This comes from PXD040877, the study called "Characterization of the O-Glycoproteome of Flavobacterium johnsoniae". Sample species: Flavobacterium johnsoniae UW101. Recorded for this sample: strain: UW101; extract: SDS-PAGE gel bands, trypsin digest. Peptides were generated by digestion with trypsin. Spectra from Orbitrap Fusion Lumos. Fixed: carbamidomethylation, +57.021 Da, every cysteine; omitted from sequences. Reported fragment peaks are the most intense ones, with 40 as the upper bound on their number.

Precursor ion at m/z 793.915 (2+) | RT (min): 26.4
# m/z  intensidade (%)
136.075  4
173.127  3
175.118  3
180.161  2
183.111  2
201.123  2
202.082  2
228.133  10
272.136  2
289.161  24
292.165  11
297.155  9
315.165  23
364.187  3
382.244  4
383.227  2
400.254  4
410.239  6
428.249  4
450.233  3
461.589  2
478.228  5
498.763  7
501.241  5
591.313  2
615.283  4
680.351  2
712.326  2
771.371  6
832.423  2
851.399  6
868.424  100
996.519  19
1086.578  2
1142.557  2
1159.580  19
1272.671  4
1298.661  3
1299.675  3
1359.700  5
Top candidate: INSLYKPGVNPDNR - 99%
Explained intensity: 95%
From protein: RagB/SusD domain protein (Fjoh_0184, A5FNK0)
Residues: 568-581
Organism: Flavobacterium johnsoniae
Stretches of unproven order: I1-N2, G8-V9, P11-D12
Interpreted peaks: 136.075 [Imm-Y], 173.127 [int SL-CO], 175.118 [y1], 183.111 [int SL-H2O], 201.123 [int SL], 202.082 [int NS], 228.133 [b2], 272.136 [y2-NH3], 289.161 [y2], 292.165 [int YK], 297.155 [b3-H2O], 315.165 [b3], 364.187 [int SLY], 382.244 [int KPGV], 400.254 [a4], 410.239 [b4-H2O], 428.249 [b4], 478.228 [int NSLY], 498.763 [y9++], 501.241 [y4], 591.313 [b5], 615.283 [y5], 680.351 [y12++], 771.371 [y7], 851.399 [y8-NH3], 868.424 [y8], 996.519 [y9], 1142.557 [y10-NH3], 1159.580 [y10], 1272.671 [y11], 1298.661 [b12], 1299.675 [b12 M+1], 1359.700 [y12]